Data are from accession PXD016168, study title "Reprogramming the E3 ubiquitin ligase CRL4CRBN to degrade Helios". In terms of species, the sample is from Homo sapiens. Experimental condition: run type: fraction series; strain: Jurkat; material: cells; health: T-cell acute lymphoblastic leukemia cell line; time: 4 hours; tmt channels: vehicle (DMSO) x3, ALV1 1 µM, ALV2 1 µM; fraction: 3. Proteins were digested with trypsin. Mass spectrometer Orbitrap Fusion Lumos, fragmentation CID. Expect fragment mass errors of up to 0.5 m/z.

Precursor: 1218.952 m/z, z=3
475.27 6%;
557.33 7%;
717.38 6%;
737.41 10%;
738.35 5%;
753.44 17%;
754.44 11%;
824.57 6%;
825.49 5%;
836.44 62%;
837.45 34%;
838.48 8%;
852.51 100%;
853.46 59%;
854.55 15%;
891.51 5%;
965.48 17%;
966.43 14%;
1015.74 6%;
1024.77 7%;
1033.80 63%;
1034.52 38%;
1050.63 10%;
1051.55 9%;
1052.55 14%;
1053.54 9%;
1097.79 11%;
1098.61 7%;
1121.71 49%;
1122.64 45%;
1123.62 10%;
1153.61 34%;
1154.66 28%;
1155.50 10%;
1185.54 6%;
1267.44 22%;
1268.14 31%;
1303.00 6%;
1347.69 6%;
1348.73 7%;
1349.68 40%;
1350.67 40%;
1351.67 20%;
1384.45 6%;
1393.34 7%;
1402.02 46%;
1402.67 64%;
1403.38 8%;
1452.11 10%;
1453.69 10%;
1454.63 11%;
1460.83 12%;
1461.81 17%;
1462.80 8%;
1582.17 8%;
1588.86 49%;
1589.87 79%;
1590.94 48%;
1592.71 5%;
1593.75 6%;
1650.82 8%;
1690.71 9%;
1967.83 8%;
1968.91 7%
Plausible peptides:
1. [TMT6plex]-TPEPVVPTAPELQPSTSTDQPVTSEPTYQATR picked at isotope +1	low, 50%
2. [TMT6plex]-TPEPVVPTAPELQPSTSTDQ[Deamidated]PVTSEPTYQATR	very low, 25%
3. [TMT6plex]-TPEPVVPTAPELQ[Deamidated]PSTSTDQPVTSEPTYQATR	very low, 10%
4. none of these	very low, 15%
Protein match: Mediator of DNA damage checkpoint protein 1 (MDC1, Q14676) | Location: 1239-1270 | Taxon: Homo sapiens | Precursor neutral mass: 3653.834 Da (M+1 peak)
Fragment assignments, taking the likeliest candidate: b6+ 852.51 | y19++ 1033.80 | y7+ 836.44 | b6+ iso1 853.46 | b9+ 1121.71 | b13+ 1588.86 | y26++ 1402.02 | y12+ 1349.68 | y12+ iso1 1350.67 | y9-H2O+ 1034.52 | y10+ 1153.61 | y7+ iso1 837.45 | y10+ iso1 1154.66 | y23++ 1267.44 | b5+ 753.44 | y8+ 965.48 | y9+ 1052.55 | b12+ 1460.83 | b5+ iso1 754.44 | y20++ 1097.79 | b8+ 1050.63 | y9+ iso1 1053.54 | b3+ 557.33 | y4+ 475.27 | a6+ 824.57 | y14+ iso1 1593.75 | b11+ 1347.69 | y14+ 1592.71